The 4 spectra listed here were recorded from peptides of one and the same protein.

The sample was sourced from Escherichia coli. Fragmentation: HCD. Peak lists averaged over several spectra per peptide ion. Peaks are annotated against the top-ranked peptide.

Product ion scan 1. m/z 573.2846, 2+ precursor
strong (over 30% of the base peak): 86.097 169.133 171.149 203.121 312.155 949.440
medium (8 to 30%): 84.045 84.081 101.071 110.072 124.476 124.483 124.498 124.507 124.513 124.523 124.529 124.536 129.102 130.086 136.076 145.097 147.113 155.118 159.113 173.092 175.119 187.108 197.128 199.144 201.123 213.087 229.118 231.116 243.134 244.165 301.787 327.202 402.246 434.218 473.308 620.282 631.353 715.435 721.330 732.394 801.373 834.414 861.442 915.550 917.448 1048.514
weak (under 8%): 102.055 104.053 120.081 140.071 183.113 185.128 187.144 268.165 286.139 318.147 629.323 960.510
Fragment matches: 86.097 imm(L/I), 169.133 a2, 175.119 y1, 197.128 b2, 286.139 internal ADV, 312.155 b3, 434.218 y3, 620.282 y5, 721.330 y6, 834.414 y7, 949.440 y8, 1048.514 y9
Candidate: PVDLTADVC[Carbamidomethyl]R
Confidence: confident, 99%

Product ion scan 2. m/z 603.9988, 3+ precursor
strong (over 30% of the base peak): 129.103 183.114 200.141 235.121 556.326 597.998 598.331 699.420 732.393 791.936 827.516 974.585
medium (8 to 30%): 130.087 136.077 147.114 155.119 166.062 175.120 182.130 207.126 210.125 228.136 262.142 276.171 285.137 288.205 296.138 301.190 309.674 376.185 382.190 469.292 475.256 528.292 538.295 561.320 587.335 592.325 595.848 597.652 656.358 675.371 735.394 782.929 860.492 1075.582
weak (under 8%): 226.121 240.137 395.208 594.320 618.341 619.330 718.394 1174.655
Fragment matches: 129.103 y1-H2O, 130.087 y1-NH3, 147.114 y1, 200.141 a2, 210.125 b2-H2O, 228.136 b2, 262.142 y2, 296.138 internal GTH, 309.674 b6-H2O++, 376.185 y3, 395.208 internal GTHV, 475.256 y4, 528.292 y15+++, 538.295 y10++, 561.320 y16+++, 597.998 precursor-H2O+++, 598.331 precursor-NH3+++, 618.341 b6-H2O, 619.330 b6-NH3, 656.358 y12++, 675.371 y6, 718.394 b7-NH3, 732.393 y7, 782.929 y15-H2O++, 791.936 y15++, 860.492 y8, 1075.582 y10, 1174.655 y11
Candidate: QVLGTHVSQKGSLVNDK
Confidence: confident, 99%

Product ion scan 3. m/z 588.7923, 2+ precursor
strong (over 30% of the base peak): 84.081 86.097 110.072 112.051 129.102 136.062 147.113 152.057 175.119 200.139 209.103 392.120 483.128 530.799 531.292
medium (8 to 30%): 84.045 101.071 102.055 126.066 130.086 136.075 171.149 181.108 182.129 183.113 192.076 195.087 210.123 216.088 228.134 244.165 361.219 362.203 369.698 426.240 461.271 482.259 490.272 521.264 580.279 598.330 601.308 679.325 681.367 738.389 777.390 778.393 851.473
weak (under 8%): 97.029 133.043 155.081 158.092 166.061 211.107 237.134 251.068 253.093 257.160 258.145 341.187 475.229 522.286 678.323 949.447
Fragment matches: 84.045 imm(Q-NH3), 84.081 imm(K-NH3), 86.097 imm(L/I), 101.071 a1, 110.072 imm(H), 129.102 y1-H2O, 130.086 y1-NH3, 147.113 y1, 200.139 a2, 210.123 b2-H2O, 211.107 b2-NH3, 228.134 b2, 257.160 y2-H2O, 258.145 y2-NH3, 341.187 y6-H3PO4++, 362.203 y3, 369.698 y7-H3PO4++, 426.240 y8-H3PO4++, 461.271 y4, 475.229 y8++, 580.279 precursor-NH3++, 598.330 y5, 681.367 y6-H3PO4, 738.389 y7-H3PO4, 851.473 y8-H3PO4, 949.447 y8
Candidate: QVLGT[Phospho]HVSQK
Confidence: confident, 99%

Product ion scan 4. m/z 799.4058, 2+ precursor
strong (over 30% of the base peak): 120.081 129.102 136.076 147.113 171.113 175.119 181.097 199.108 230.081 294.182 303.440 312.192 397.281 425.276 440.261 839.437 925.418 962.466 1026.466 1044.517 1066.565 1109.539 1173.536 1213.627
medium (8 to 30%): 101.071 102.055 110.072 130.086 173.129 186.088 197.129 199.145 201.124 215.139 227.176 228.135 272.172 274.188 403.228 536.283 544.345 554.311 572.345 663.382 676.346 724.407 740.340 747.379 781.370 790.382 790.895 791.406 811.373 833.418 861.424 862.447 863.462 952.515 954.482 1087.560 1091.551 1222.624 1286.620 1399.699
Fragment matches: 101.071 imm(Q), 120.081 imm(F), 129.102 y1-H2O, 130.086 y1-NH3, 147.113 y1, 171.113 a2, 181.097 b2-H2O, 186.088 internal NA, 197.129 internal TL-H2O, 199.108 b2, 215.139 internal TL, 227.176 internal LL, 294.182 y2, 312.192 b3, 397.281 a4, 425.276 b4, 536.283 y4, 544.345 a5, 572.345 b5, 676.346 y6-CH4SO, 740.340 y6, 747.379 y7-CH4SO, 790.895 precursor-NH3++, 791.406 precursor-NH3++ isotope, 811.373 y7, 861.424 y8-CH4SO, 925.418 y8, 962.466 y9-CH4SO, 1026.466 y9, 1044.517 b10-H2O, 1109.539 y10-CH4SO, 1173.536 y10, 1222.624 y11-CH4SO, 1286.620 y11, 1399.699 y12
Candidate: PTLLFTNAGM[Oxidation]NQFK
Confidence: confident, 99%

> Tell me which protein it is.
Alanine--tRNA ligase (alaS, P00957).

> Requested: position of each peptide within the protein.
PTLLFTNAGMNQFK (35-48), PVDLTADVCR (405-414), QVLGTHVSQK (576-585), QVLGTHVSQKGSLVNDK (576-592).

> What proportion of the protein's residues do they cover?
41 of 876 residues, which is 5%.